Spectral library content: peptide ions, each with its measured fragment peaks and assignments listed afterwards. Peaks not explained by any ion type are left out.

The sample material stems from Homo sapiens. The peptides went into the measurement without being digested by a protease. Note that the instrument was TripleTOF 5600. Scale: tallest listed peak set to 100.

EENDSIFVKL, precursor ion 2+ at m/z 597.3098
84.081 : 10 immonium K-NH3
86.096 : 9 immonium L/I
243.175 : 8 y2-NH3
260.195 : 100 y2
348.190 : 13 internal SIF
359.263 : 11 y3
470.144 : 27 b4-H2O
506.336 : 21 y4
557.189 : 21 b5-H2O
619.422 : 8 y5
706.451 : 21 y6
817.335 : 13 b7-H2O
821.461 : 14 y7
935.527 : 8 y8
1193.600 : 17 parent
Probability correct: 99%

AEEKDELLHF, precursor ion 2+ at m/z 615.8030
84.081 : 70 immonium K-NH3
110.071 : 100 immonium H
303.147 : 75 y2
440.214 : 19 b4-H2O
573.254 : 28 b5
658.356 : 20 y5
815.372 : 29 b7
901.494 : 26 y7
928.473 : 62 b8
1030.531 : 41 y8
1065.526 : 66 b9
Probability correct: 99%

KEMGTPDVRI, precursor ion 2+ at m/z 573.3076
129.113 : 2 immonium R
240.135 : 9 b2-H2O
387.266 : 27 y3
446.200 : 2 b4
547.263 : 3 b5
564.787 : 5 parent-NH3^2
599.353 : 10 y5
757.421 : 11 y7
759.335 : 5 b7
888.451 : 27 y8
999.498 : 3 y9-H2O
1014.484 : 3 b9
1017.503 : 15 y9
1145.594 : 100 parent
Probability correct: 99%